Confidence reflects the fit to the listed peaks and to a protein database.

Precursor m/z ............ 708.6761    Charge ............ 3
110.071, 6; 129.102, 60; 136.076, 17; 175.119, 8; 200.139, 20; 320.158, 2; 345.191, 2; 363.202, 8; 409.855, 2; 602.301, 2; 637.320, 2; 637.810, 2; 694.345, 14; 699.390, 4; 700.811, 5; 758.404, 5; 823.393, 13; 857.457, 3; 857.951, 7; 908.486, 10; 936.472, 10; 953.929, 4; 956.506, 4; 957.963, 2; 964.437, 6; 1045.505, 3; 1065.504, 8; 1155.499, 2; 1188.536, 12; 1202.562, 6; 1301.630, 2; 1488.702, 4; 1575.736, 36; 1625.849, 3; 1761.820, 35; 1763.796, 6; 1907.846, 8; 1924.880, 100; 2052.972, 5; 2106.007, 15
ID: AKYWSTNAHEIEGTVFDR - 0.99
Formula: C95H138N26O30 | Precursor error: -0.4 ppm | Explained intensity: 69% | Backbone bonds with an ion: 12 of 17 | From protein: Oxysterol-binding protein-related protein 3 (OSBPL3, Q9H4L5) | Measured neutral mass: 2123.006 Da | Order taken from the database: T6-A8, T14-D17
Fragment assignments: y(1) 175.12, y(5) 637.32, y(6) 694.35, y(7) 823.39, y(8) 936.47, y(9) 1065.50, y(10) 1202.56, y(13) 1488.70, y(14) 1575.74, y(15) 1761.82, y(16) 1924.88, y(17) 2052.97, b(2) 200.14, b(3) 363.20, b(10) 1188.54, b(11) 1301.63, y(16)-NH3 1907.85, y(16)-H2O++ 953.93, b(3)-H2O 345.19, imm. H 110.07, imm. Y 136.08

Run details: The biological material was derived from Homo sapiens. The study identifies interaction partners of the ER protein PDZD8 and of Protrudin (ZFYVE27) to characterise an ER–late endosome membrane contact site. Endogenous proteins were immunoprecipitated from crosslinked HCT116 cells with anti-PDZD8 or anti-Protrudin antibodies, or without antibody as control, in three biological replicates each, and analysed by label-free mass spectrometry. DSP-crosslinked HCT116 lysates; antibody pull-down on protein G magnetic beads, on-column trypsin digestion, C18 StageTips; 50 cm PepMap column, 140 min gradient, Q Exactive Plus, data-dependent top-10 HCD; MaxQuant/Andromeda peak lists. Sample conditions: strain: HCT116; material: cells; treatment: DSP crosslinking; extract: immunoprecipitation, on-bead tryptic digest. Proteins were proteolysed with trypsin. Instrument for these spectra: Q Exactive Plus. Multiply charged fragments may be listed at their singly charged m/z, since the data were charge-deconvoluted.